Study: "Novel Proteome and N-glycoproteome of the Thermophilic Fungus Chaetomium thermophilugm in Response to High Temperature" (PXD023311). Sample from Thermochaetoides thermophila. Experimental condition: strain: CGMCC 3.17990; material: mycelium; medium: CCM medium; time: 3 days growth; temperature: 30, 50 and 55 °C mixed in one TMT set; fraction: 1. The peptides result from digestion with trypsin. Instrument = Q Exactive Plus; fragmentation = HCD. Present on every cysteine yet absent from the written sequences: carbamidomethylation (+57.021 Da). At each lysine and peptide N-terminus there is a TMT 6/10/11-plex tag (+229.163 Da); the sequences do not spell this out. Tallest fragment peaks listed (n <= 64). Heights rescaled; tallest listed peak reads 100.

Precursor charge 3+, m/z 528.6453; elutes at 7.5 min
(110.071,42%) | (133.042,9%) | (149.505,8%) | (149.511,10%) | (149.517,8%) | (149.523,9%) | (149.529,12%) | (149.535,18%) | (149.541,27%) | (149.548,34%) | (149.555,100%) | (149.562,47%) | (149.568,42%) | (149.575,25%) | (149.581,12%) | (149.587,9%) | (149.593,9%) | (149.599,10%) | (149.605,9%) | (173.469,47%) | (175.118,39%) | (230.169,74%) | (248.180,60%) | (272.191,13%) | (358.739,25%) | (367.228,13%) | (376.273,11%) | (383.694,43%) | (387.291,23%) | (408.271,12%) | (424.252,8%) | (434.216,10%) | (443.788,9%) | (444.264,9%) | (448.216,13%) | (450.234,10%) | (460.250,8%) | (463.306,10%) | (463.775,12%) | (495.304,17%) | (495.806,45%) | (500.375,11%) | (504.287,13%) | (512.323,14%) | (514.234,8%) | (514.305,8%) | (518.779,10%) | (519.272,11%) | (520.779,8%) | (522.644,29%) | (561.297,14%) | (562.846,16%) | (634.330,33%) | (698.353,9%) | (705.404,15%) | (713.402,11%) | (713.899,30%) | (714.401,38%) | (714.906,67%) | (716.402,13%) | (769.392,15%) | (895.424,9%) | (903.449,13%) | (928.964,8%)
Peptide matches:
* KEVAHTVGER | 0.99
Elemental formula: C63[13C]8H120N18[15N]2O20
Precursor mass error: -3.5 ppm
Share of listed intensity explained: 24%
Cleavages seen: 6 of 9
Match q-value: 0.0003
Protein: non-specific serine/threonine protein kinase (CTHT_0054760, G0SBT9)
Position in protein: 550-559
Neutral mass: 1582.914 Da
Order taken from the database: K1-E2, V7-E9
Annotation:
- y1, 175.118
- y4, 460.250
- y5, 561.297
- y6, 698.353
- y7, 769.392
- b2++, 358.739
- b3++, 408.271
- b4++, 443.788
- b5++, 512.323
- b6++, 562.846
- b9++, 705.404
- prec-H2O+++, 522.644
- imm H, 110.071
- tag ion, 230.169